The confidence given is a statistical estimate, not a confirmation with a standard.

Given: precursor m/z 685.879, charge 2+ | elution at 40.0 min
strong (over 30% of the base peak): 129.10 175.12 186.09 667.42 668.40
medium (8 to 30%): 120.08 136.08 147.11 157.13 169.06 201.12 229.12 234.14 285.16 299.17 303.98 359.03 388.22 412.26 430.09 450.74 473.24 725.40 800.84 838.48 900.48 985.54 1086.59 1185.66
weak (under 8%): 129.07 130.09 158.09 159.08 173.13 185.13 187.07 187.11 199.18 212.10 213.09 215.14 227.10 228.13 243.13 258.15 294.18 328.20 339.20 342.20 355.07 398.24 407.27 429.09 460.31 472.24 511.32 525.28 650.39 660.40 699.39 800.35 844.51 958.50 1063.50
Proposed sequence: GQVTFLSIHPSGK, confident
Calculated mass: 1369.7354 Da | Share of listed intensity explained: 34% | Bond coverage: 8 of 12 | Protein: p21-activated protein kinase-interacting protein 1 (PAK1IP1, Q9NWT1) | Position in protein: 124-136 | Protein's organism: Homo sapiens | Measured neutral mass: 1369.743 Da | Residues the ladder does not order: G1-Q2, S7-I8, P10-G12
Identified fragments: 147.11: y1 | 388.22: y4 | 525.28: y5 | 725.40: y7 | 838.48: y8 | 985.54: y9 | 1086.59: y10 | 1185.66: y11 | 186.09: b2 | 285.16: b3 | 129.10: y1-18 | 130.09: y1-17 | 187.11: y2-17 | 169.06: b2-17 | 158.09: a2 | 120.08: imm. F

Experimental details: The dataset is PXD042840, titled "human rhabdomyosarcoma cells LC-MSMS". Sample source (organism): Homo sapiens. Sample details: run type: blank. Digestion protease: trypsin. The fragmentation method was HCD, and the measurements were made on Q Exactive HF.